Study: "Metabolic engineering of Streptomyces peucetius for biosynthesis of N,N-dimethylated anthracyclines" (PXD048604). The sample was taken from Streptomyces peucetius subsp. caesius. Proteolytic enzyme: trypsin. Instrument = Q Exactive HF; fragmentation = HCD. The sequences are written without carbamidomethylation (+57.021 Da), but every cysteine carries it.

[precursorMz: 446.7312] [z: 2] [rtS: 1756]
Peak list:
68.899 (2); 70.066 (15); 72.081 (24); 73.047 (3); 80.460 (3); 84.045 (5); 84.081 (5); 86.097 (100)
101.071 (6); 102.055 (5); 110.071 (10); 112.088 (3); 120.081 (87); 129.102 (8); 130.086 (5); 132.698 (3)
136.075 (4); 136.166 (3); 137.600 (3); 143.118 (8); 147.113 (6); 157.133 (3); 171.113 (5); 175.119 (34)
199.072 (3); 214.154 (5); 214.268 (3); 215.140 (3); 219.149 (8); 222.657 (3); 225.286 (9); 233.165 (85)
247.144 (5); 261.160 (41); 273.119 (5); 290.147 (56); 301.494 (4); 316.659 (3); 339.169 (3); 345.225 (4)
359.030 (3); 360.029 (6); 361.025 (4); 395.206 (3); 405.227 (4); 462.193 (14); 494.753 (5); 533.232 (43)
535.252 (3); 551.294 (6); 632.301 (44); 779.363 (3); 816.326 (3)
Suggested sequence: LFVAGDDR, confident
PTMs: none; Chemical formula: C39H61N11O13; Precursor error: +3.2 ppm; Matched intensity: 78%; Cleavages seen: 6 of 7; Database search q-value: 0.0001; Neutral mass: 891.448 Da
Identified fragments: imm(V) 72.081, imm(L/I) 86.097, imm(R-NH3) 112.088, imm(F) 120.081, VA-CO internal 143.118, VA internal 171.113, y(1)+ 175.119, FV-CO internal 219.149, a(2)+ 233.165, FV internal 247.144, b(2)+ 261.160, y(2)-NH3+ 273.119, y(2)+ 290.147, y(4)+ 462.193, y(5)+ 533.232, y(6)+ 632.301, y(7)+ 779.363